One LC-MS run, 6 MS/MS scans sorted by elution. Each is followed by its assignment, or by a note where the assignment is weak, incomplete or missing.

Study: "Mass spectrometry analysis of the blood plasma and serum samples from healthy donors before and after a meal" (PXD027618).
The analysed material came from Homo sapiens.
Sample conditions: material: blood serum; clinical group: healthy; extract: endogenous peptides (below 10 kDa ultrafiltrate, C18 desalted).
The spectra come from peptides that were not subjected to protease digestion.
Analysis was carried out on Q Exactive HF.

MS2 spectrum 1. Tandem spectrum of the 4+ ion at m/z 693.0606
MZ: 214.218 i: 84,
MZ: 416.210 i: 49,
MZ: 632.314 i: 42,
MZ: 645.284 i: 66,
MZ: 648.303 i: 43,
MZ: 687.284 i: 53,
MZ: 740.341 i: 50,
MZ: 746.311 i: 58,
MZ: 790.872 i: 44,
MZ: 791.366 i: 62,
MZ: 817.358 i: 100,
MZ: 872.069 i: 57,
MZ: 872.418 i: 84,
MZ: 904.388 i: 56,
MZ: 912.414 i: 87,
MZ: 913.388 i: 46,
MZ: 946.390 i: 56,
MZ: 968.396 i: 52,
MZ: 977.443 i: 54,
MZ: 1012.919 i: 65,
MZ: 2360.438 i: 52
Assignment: RMQNDTAENETTEKEEKSESRQE [fairly confident, 90%]
Chemical formula: C107H177N35O49S; Calculated monoisotopic mass: 2768.2155 Da; Stretches of unproven order: R1-Q3, N4-D5, N9-E10, T12-S18, E19-E23
Annotated peaks: 648.30 = y5, 740.34 = y12(2+), 790.87 = y13(2+), 912.41 = y15(2+), 416.21 = b3, 645.28 = b5, 746.31 = b6, 817.36 = b7, 946.39 = b8, 968.40 = y16-NH3(2+), 687.28 = b12-H2O(2+), 791.37 = y13(2+) M+1

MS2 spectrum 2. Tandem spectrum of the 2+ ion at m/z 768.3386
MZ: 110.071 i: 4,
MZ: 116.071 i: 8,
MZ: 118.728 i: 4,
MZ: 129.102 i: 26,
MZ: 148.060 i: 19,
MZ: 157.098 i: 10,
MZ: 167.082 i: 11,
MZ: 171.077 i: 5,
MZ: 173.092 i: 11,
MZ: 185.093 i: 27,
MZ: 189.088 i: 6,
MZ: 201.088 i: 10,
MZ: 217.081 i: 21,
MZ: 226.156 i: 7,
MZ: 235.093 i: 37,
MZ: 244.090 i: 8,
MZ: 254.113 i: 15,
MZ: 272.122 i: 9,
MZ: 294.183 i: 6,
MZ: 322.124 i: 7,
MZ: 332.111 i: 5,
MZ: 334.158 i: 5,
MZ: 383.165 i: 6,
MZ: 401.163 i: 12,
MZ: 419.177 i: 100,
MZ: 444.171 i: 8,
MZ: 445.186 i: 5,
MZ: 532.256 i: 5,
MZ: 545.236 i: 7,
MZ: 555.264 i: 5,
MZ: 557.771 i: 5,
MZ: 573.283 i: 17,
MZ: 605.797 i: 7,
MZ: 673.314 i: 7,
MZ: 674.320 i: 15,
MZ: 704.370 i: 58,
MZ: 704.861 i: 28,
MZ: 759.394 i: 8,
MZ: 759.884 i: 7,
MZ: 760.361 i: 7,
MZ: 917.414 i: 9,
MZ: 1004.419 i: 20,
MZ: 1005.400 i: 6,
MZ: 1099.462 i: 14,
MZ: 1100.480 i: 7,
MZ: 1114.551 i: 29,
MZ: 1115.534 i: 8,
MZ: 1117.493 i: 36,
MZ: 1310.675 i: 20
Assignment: AENETKSEDLPSSE [confident, 99%]
Chemical formula: C61H98N16O30; Calculated monoisotopic mass: 1534.6635 Da; Stretches of unproven order: A1-E2, N3-E4, T5-K6, E8-D9
Annotated peaks: 148.06 = y1, 235.09 = y2, 322.12 = y3, 419.18 = y4, 532.26 = y5, 201.09 = b2, 444.17 = b4, 673.31 = b6, 760.36 = b7, 1004.42 = b9, 1117.49 = b10, 217.08 = y2-H2O, 401.16 = y4-H2O, 1100.48 = b10-NH3, 173.09 = a2, 157.10 = internal PS-CO, 167.08 = internal PS-H2O, 185.09 = internal PS, 244.09 = internal EN, 254.11 = internal PSS-H2O, 272.12 = internal PSS, 332.11 = internal SED, 445.19 = internal SEDL

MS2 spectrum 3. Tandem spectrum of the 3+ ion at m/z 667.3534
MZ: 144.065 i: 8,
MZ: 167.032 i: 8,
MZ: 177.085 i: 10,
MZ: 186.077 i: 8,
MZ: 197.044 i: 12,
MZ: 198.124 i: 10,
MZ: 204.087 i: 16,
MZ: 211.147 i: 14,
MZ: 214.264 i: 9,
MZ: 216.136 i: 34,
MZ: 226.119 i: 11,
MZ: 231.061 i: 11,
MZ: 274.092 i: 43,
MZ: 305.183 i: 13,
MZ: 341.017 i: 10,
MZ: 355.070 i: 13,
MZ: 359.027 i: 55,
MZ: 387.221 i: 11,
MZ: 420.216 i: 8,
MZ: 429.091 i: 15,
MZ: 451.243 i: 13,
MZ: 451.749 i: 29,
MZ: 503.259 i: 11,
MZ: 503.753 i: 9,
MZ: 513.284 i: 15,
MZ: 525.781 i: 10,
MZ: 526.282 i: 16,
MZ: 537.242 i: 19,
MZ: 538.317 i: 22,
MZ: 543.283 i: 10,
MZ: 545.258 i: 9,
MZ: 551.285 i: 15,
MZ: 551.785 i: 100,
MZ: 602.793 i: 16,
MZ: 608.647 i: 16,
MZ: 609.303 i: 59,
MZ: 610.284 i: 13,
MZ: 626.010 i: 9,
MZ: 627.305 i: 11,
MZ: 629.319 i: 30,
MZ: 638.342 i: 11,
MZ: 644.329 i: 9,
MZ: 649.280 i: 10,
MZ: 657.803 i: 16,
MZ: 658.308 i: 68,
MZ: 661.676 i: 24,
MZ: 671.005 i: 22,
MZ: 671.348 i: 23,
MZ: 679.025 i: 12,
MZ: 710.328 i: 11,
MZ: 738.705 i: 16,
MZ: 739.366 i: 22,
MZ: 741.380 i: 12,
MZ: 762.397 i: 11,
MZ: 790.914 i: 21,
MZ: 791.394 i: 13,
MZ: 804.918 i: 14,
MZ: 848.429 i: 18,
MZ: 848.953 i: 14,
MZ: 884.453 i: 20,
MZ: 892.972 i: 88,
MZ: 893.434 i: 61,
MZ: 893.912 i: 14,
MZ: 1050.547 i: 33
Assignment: SKGFGGKYGIDKDKVDKSA [fairly confident, 90%]
Chemical formula: C88H142N24O29; Calculated monoisotopic mass: 1999.0375 Da; Stretches of unproven order: G3-F4, G5-I10, D11-K12, D13-K14, S18-A19
Annotated peaks: 177.09 = y2, 305.18 = y3, 762.40 = y7, 503.26 = y9(2+), 892.97 = y17(2+), 638.34 = y18(3+), 216.14 = b2, 420.22 = b4, 741.38 = b14(2+), 790.91 = b15(2+), 848.43 = b16(2+), 551.29 = y10-NH3(2+), 884.45 = y17-NH3(2+), 198.12 = b2-H2O, 644.33 = b7-H2O, 661.68 = p-NH3(3+), 503.75 = y9(2+) M+1

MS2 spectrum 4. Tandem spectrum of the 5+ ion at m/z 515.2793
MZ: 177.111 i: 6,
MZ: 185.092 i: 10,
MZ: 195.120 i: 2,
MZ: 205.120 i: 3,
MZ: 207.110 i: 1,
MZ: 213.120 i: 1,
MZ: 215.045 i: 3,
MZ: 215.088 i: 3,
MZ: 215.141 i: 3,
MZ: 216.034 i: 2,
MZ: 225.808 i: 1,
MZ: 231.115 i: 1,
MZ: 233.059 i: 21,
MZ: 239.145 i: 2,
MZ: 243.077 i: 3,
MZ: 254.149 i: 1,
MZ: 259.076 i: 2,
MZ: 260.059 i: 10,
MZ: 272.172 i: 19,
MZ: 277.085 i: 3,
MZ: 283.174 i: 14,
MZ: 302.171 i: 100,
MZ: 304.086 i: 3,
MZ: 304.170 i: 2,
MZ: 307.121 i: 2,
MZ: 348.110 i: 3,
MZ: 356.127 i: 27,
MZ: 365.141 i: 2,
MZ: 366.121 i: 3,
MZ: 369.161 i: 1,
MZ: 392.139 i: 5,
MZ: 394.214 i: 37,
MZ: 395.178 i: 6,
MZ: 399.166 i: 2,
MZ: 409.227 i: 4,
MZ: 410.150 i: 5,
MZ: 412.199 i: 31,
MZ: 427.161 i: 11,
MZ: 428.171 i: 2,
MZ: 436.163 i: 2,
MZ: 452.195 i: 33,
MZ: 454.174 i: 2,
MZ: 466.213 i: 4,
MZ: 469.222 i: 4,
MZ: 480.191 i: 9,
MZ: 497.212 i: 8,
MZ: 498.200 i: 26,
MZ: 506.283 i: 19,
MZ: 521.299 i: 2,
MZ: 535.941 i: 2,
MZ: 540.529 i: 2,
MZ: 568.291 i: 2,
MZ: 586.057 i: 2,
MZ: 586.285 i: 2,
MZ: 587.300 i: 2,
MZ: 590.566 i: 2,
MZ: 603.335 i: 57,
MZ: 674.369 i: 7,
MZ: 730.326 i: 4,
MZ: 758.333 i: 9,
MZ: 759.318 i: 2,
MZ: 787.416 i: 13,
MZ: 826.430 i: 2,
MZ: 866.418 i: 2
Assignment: AEVGVFVQRLRGLMNDIAAFPAPT [doubtful, 25%]
Annotated peaks: 674.37 = y7, 787.42 = y8, 603.34 = b6

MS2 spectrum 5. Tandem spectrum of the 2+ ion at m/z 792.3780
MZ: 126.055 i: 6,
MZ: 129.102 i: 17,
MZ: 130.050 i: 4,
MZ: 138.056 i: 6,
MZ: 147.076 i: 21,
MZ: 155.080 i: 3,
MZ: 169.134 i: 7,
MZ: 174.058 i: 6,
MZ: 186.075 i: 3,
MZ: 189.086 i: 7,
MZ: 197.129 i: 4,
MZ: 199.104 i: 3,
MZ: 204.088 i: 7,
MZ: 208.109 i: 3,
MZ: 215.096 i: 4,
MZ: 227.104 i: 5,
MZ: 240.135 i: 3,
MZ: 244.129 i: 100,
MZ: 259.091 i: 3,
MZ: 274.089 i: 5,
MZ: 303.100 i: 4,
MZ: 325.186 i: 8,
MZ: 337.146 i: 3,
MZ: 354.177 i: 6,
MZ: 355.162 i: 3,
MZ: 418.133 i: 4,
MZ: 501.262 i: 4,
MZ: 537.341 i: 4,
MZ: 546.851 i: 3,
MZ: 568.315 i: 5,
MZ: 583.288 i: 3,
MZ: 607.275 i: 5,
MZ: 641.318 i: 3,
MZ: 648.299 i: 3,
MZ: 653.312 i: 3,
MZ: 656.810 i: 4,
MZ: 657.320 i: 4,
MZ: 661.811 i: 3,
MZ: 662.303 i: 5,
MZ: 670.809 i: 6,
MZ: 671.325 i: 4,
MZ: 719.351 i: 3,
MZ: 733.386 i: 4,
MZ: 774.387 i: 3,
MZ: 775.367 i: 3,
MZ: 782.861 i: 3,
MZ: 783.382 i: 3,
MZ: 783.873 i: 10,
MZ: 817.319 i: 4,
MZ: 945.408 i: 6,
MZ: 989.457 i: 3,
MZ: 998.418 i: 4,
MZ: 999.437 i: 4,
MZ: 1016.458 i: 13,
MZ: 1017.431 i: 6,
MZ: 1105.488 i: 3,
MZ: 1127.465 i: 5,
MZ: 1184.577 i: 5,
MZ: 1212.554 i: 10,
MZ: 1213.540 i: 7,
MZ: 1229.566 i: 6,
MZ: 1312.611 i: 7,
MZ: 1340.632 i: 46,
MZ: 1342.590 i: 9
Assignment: [Acetyl]-MEEGGRDKAPVQPQ [confident, 98%]
Chemical formula: C65H106N20O24S; Calculated monoisotopic mass: 1582.7410 Da; Stretches of unproven order: E3-D7, P10-V11
Annotated peaks: 147.08 = y1, 244.13 = y2, 568.32 = y5, 641.32 = y12(2+), 174.06 = b1, 303.10 = b2, 817.32 = b7, 945.41 = b8, 1016.46 = b9, 1212.55 = b11, 1340.63 = b12, 670.81 = b12(2+), 719.35 = b13(2+), 130.05 = y1-NH3, 227.10 = y2-NH3, 354.18 = y3-H2O, 355.16 = y3-NH3, 998.42 = b9-H2O, 999.44 = b9-NH3, 661.81 = b12-H2O(2+), 662.30 = b12-NH3(2+), 1184.58 = a11, 783.38 = p-H2O(2+), 783.87 = p-NH3(2+), 169.13 = internal PV-CO, 197.13 = internal PV, 259.09 = internal EE, 325.19 = internal PVQ, 1213.54 = b11 M+1

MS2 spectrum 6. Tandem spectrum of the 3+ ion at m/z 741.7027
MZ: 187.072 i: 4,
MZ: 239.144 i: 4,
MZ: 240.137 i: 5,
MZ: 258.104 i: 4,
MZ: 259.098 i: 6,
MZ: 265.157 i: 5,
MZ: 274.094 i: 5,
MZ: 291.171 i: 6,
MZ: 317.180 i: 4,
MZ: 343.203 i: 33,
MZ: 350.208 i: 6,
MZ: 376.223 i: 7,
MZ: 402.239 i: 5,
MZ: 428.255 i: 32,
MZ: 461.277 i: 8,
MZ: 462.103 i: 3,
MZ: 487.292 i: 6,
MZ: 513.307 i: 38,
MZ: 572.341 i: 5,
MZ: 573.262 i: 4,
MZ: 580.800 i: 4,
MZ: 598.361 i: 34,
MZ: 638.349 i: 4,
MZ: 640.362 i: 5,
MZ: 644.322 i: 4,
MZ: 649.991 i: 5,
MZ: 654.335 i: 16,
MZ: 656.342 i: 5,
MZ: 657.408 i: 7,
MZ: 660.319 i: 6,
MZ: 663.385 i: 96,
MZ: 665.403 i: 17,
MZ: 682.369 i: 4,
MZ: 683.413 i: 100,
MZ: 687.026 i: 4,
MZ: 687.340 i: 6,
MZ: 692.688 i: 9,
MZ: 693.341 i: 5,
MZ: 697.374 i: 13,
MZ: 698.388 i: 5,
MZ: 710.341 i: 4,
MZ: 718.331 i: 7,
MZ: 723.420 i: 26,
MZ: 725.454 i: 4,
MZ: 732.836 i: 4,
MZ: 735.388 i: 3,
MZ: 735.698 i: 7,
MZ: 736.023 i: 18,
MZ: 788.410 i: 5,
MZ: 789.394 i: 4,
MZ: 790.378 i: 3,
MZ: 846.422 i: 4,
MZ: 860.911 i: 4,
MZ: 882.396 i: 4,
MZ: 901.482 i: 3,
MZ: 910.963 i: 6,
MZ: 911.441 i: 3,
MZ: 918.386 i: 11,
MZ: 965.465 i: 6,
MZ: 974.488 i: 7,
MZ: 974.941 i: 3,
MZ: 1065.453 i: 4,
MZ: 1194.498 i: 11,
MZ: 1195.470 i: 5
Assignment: RGETESEEFEKLKQKQQE [fairly confident, 90%]
Chemical formula: C93H151N27O36; Calculated monoisotopic mass: 2222.0815 Da; Stretches of unproven order: R1-E5, K13-Q14, K15-Q16, Q17-E18
Annotated peaks: 788.41 = y6, 901.48 = y7, 573.26 = b5, 660.32 = b6, 918.39 = b8, 1065.45 = b9, 1194.50 = b10, 718.33 = b12(2+), 846.42 = b14(2+), 974.49 = b16(2+), 258.10 = y2-H2O, 259.10 = y2-NH3, 965.47 = b16-H2O(2+), 735.70 = p-H2O(3+), 736.02 = p-NH3(3+)